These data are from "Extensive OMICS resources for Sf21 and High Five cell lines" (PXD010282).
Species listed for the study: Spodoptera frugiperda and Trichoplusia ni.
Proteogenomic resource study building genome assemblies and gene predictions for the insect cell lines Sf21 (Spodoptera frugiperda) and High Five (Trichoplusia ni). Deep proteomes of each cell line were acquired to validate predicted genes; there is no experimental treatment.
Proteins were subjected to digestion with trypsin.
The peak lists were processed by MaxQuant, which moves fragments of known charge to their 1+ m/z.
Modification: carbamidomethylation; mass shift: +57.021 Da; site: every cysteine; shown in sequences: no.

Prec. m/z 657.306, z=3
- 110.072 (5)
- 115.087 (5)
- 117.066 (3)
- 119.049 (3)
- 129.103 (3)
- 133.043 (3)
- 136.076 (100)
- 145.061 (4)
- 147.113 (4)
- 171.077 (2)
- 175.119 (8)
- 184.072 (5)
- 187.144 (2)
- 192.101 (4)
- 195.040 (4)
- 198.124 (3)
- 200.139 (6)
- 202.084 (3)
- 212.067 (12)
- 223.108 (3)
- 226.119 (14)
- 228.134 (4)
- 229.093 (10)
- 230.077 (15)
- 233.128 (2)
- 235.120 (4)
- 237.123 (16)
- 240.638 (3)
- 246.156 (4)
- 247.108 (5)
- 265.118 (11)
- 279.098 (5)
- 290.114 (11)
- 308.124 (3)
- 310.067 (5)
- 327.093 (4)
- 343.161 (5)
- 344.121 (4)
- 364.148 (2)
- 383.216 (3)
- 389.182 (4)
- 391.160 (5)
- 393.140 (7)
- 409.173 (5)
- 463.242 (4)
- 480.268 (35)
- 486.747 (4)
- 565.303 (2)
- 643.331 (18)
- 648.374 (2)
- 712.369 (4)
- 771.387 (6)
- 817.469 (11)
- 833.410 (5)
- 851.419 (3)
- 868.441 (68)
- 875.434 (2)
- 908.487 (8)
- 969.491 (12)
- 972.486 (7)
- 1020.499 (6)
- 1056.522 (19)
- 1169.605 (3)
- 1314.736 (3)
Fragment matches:
- y1+ +R, 175.12
- y2+ +A, 246.16
- y3+ +H, 383.22
- y4+ +P, 480.27
- y4++, 240.64
- y5+ +Y, 643.33
- y6+ +Q, 771.39
- y7+ +P, 868.44
- y8+ +T, 969.49
- y9+ +S, 1056.52
- y10+ +L, 1169.61
- b2+ +GS, 145.06
- b3+ +Y, 308.12
- b4+ +T, 409.17
- y4-NH3+, 463.24
- y7-NH3+, 851.42
- b3-H2O+, 290.11
- b4-H2O+, 391.16
- a2+, 117.07
- internal PQ-CO, 198.12
- internal NL-CO, 200.14
- internal DN-CO, 202.08
- internal PQ, 226.12
- internal NL, 228.13
- internal DN, 230.08
- internal PH, 235.12
- internal YT-CO, 237.12
- internal YT-H2O, 247.11
- internal YT, 265.12
- internal YD, 279.10
- internal DNL, 343.16
- internal PQY, 389.18
- internal YDN, 393.14
- H immonium, 110.07
- Y immonium, 136.08
Call: GSYTYDNLSTPQYPHAR
Est. probability: 0.99
Bond coverage: 13 of 16 | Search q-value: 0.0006 | Observed mass: 1968.896 Da